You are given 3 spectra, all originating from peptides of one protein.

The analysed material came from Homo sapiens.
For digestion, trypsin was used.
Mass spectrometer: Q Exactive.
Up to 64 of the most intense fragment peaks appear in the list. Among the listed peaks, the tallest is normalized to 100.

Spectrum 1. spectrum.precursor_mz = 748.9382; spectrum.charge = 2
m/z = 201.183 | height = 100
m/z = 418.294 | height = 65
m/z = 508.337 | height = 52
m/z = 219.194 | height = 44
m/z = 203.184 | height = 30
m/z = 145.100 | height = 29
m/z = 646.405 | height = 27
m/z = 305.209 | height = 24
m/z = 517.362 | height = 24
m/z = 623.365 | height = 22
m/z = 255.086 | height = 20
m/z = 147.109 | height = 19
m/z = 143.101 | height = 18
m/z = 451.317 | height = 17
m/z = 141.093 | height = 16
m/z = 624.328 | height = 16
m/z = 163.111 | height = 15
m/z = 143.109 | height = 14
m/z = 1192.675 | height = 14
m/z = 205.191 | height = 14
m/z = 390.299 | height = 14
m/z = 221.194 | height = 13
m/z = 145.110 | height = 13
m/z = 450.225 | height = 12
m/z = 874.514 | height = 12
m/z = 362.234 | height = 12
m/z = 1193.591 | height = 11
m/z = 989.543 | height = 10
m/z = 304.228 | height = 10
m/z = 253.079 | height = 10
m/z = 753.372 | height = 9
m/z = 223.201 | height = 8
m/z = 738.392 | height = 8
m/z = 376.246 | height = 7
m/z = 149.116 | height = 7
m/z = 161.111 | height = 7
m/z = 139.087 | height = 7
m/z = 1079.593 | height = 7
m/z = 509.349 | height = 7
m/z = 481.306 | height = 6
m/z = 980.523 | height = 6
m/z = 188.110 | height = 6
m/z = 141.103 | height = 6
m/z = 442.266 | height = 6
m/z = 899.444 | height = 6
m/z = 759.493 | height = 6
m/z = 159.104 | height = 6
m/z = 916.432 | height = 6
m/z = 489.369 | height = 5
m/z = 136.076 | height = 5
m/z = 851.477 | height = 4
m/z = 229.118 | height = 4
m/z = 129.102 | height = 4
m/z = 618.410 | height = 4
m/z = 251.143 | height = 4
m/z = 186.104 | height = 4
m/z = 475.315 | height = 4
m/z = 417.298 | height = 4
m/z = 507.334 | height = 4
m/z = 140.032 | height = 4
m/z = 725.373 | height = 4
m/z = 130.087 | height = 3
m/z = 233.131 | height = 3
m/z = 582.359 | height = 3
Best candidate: [iTRAQ8plex]-LVEIDN[Deamidated]GK[iTRAQ8plex] (99%)
Labelled peaks:
305.209: tag ion
390.299: a1
418.294: b1
451.317: y1
489.369: a2
508.337: y2
517.362: b2
618.410: a3
623.365: y3
646.405: b3
738.392: y4
759.493: b4
851.477: y5
874.514: b5
980.523: y6
989.543: b6
1079.593: y7

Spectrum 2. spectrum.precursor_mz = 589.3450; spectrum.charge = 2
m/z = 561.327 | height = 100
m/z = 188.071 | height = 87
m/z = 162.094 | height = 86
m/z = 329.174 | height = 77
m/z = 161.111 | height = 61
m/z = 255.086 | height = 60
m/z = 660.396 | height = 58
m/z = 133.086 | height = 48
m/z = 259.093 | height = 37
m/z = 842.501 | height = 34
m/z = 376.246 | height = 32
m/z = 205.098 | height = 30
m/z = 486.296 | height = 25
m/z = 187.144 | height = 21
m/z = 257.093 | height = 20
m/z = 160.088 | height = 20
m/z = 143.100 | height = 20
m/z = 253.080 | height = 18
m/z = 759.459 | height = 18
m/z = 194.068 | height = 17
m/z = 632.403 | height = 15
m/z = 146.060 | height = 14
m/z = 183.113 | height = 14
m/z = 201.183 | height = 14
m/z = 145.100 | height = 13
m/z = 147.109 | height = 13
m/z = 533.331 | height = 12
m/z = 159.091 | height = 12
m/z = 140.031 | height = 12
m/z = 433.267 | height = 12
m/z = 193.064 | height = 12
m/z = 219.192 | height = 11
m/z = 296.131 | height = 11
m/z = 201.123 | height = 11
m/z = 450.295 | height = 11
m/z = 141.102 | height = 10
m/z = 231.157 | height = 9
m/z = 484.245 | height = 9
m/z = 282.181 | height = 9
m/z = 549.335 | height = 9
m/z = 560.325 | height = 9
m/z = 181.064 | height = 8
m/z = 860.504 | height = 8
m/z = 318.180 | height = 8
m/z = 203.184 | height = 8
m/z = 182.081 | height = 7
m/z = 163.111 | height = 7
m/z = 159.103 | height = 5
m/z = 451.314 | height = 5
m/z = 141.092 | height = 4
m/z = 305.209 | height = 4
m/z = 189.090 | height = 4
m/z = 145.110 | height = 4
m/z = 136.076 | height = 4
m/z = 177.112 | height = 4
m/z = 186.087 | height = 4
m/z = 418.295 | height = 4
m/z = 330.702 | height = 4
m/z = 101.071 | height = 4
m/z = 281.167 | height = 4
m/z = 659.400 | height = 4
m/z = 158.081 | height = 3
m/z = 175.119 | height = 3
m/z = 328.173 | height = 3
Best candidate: [iTRAQ8plex]-AGQVVTIW (99%)
Labelled peaks:
101.071: Imm-Q
159.091: Imm-W
205.098: y1
305.209: tag ion
318.180: y2
376.246: b1
433.267: b2
533.331: a3
561.327: b3
632.403: a4
660.396: b4
759.459: b5
842.501: b6-H2O
860.504: b6

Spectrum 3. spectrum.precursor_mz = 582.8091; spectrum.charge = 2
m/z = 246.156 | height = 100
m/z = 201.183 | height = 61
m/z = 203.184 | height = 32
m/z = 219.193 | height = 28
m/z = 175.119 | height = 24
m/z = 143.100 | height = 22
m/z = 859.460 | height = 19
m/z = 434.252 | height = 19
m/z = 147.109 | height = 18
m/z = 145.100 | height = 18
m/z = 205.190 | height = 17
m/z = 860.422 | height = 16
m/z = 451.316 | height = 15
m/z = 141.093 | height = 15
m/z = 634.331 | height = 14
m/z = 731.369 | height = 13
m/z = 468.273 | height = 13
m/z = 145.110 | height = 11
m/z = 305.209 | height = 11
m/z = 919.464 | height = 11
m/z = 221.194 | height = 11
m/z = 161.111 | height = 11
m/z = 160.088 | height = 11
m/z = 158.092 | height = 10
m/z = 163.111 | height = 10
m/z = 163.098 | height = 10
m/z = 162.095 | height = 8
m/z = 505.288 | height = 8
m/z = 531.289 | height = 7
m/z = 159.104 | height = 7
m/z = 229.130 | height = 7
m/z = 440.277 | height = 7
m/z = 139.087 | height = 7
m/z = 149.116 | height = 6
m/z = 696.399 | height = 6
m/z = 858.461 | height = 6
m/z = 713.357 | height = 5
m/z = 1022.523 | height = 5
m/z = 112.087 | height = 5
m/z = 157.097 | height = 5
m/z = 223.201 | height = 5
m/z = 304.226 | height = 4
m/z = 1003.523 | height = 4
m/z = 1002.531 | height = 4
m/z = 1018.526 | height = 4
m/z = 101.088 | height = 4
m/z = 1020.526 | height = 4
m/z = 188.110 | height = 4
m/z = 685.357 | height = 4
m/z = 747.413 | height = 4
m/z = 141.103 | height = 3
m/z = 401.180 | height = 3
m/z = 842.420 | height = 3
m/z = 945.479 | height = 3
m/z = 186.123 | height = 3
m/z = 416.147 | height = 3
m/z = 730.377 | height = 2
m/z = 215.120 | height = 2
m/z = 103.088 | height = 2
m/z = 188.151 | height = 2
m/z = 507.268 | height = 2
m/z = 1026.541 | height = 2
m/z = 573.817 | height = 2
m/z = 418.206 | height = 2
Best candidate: [iTRAQ8plex]-EAELGDAR (99%)
Labelled peaks:
112.087: Imm-R-NH3
158.092: y1-NH3
175.119: y1
229.130: y2-NH3
246.156: y2
401.180: y4-NH3
418.206: y4
434.252: b1
505.288: b2
531.289: y5
573.817: p-H2O(2+)
634.331: b3
713.357: y7-H2O
731.369: y7
747.413: b4
919.464: b6

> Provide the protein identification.
Prelamin-A/C (LMNA, P02545).

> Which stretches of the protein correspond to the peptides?
EAELGDAR (82-89), LVEIDNGK (226-233), AGQVVTIW (491-498).

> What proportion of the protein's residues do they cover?
They account for 24 of the protein's 664 residues (4%).